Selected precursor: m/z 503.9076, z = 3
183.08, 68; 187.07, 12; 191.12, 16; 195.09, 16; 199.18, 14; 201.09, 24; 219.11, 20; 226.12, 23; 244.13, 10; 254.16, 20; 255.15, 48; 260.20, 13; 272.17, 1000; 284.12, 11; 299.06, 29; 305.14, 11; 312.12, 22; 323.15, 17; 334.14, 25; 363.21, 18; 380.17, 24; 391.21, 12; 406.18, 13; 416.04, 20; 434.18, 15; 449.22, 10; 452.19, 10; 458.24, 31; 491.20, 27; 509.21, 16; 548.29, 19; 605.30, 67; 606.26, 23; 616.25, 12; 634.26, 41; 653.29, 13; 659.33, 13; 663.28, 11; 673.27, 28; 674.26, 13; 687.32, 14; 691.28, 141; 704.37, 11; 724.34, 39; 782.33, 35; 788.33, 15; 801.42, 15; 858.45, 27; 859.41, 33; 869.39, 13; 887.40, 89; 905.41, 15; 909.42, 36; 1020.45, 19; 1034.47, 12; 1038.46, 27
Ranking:
- EAEGQHGPVFADPR: very strong
Formula: C65H96N20O22
Mass error: +0.1 ppm
Intensity explained: 76%
From protein: NADH dehydrogenase I, subunit 5 (ndhF, Q8KEB5)
Species: Chlorobaculum tepidum
Observed mass: 1508.701 Da
Order not fixed by the main ion series: E1-A2, E3-H6, A11-D12, P13-R14
Peak labels: 272.17 -> y2 +PR; 458.24 -> y4 +AD; 605.30 -> y5 +F; 704.37 -> y6 +V; 801.42 -> y7 +P; 858.45 -> y8 +G; 201.09 -> b2 +EA; 905.41 -> b9; 254.16 -> y2-H2O; 255.15 -> y2-NH3; 183.08 -> b2-H2O; 312.12 -> b3-H2O; 634.26 -> b6-H2O; 691.28 -> b7-H2O; 788.33 -> b8-H2O; 887.40 -> b9-H2O; 1034.47 -> b10-H2O; 187.07 -> internal-EG; 191.12 -> internal-FA-CO; 195.09 -> internal-HG; 219.11 -> internal-FA; 284.12 -> internal-ADP; 323.15 -> internal-GQH; 334.14 -> internal-FAD; 380.17 -> internal-GQHG; 391.21 -> internal-HGPV; 452.19 -> internal-EGQH

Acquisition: The sample was taken from Chlorobaculum tepidum TLS. Sample conditions: material: extracellular sulfur globules; time: 20 hours post incubation. The enzyme used for digestion was trypsin. Fragmentation by HCD.